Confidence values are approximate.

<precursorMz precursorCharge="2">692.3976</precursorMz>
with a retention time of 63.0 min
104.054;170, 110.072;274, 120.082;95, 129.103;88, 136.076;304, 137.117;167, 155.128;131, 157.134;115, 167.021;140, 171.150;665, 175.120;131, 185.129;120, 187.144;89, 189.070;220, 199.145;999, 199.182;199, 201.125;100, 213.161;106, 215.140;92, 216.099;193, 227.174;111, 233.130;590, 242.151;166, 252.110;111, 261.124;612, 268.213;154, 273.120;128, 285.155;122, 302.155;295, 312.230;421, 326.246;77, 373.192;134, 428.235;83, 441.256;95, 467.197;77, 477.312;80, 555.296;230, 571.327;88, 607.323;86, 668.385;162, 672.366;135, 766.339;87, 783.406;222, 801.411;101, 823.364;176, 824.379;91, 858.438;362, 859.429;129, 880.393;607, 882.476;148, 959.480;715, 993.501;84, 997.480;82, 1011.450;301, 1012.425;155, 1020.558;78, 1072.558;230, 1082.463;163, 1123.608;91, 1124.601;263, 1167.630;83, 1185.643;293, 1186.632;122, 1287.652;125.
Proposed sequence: VVLLTGETSTDLK(+8) [0.99]
Chemical formula: C54[13C]6H106N12[15N]2O22 | Precursor error: +4.2 ppm | Backbone bonds with an ion: 9 of 12 | Organism: Homo sapiens | Neutral mass: 1382.781 Da | Residues the ladder does not order: S9-D11
Fragment ions: y1 155.128 | y2 268.213 | y5 571.327 | y6 672.366 | y7 801.411 | y8 858.438 | y9 959.480 | y10 1072.558 | y11 1185.643 | b2 199.145 | b3 312.230 | y1-H2O 137.117 | y7-H2O 783.406 | y11-H2O 1167.630 | a2 171.150 | int. VLL 326.246

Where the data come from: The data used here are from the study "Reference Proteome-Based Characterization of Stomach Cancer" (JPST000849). The sample under study is from Homo sapiens. The sample: strain: SNU-16; material: cells; health: stomach cancer; fraction: fraction 6. The digestion used trypsin. How were the spectra acquired? On Q Exactive, using HCD.